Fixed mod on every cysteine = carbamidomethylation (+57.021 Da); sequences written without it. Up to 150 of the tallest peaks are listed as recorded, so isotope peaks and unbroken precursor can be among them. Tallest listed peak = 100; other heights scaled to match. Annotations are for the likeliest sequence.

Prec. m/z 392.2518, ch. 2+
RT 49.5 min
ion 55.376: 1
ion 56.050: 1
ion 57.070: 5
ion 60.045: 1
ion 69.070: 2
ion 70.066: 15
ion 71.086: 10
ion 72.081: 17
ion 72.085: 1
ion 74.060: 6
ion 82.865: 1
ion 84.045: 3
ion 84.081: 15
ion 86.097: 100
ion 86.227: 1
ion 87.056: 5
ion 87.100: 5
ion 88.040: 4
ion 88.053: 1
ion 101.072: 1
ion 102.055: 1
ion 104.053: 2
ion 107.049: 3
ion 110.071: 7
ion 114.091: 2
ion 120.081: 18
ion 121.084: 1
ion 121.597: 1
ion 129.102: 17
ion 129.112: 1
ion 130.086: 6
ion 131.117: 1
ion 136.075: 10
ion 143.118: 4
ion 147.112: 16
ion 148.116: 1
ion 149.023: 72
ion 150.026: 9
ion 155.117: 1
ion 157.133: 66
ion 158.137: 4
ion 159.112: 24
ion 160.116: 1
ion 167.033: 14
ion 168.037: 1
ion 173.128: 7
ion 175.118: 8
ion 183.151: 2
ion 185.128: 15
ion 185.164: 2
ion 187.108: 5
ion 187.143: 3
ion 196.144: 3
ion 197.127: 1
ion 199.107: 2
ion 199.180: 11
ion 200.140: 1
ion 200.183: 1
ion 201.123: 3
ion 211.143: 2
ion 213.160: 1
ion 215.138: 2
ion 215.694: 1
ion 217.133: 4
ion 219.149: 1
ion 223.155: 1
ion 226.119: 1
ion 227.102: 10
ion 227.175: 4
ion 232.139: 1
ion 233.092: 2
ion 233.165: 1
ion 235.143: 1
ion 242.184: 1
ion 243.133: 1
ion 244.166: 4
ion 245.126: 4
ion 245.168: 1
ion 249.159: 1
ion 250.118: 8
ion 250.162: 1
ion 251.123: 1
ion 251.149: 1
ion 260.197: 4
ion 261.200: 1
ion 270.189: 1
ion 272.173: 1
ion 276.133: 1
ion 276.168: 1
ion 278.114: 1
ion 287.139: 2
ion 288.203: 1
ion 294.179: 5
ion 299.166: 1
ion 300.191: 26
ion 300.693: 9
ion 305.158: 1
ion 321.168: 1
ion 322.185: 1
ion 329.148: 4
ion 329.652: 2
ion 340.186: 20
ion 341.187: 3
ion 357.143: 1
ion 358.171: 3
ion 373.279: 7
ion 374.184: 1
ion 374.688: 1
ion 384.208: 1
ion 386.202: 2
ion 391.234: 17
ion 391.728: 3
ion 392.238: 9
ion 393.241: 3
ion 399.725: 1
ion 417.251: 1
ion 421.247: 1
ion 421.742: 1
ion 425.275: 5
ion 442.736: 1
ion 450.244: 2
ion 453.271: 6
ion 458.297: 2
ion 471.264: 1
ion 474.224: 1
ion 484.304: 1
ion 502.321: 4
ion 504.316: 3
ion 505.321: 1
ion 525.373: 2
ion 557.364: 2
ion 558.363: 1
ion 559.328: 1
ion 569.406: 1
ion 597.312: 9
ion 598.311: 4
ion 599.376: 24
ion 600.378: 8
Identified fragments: y1 +K (147.112), y2 +I (260.197), y3 +L (373.279), y4 +E (502.321), y5 +P (599.376), y5^2 (300.191), b2 +AI (185.128), y1-H2O (129.102), y1-NH3 (130.086), y2-H2O (242.184), a2 (157.133), int(IP-CO) (183.151), int(PE-CO) (199.107), int(LI-CO) (199.180), int(IP) (211.143), int(EL-CO) (215.138), int(PE) (227.102), int(LI) (227.175), int(EL) (243.133), int(IPE) (340.186), int(IPEL) (453.271), imm. P (70.066), imm. E-H2O (84.045), imm. K-NH3 (84.081), imm. L/I (86.097), imm. E (102.055), imm. L/I isotope (87.100), y1 isotope (148.116), a2 isotope (158.137), int(LI-CO) isotope (200.183), y2 isotope (261.200), y5^2 isotope (300.693), int(IPE) isotope (341.187), y5 isotope (600.378)
Peptide: AIPELIK
Conf.: fairly confident, 95%
Elemental formula: C37H66N8O10
Calculated mass: 782.4902 Da
Backbone bonds with an ion: 5 of 6
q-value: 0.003
Protein match: Armadillo segment polarity protein (100119214, A0A7M7QX19)
Location: 169-175
Protein's organism: Nasonia vitripennis
Precursor neutral mass: 782.489 Da

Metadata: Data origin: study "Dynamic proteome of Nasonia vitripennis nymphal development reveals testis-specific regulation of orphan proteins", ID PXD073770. Sample from Nasonia vitripennis. Proteolysis: trypsin. Note that the instrument was Q Exactive HF.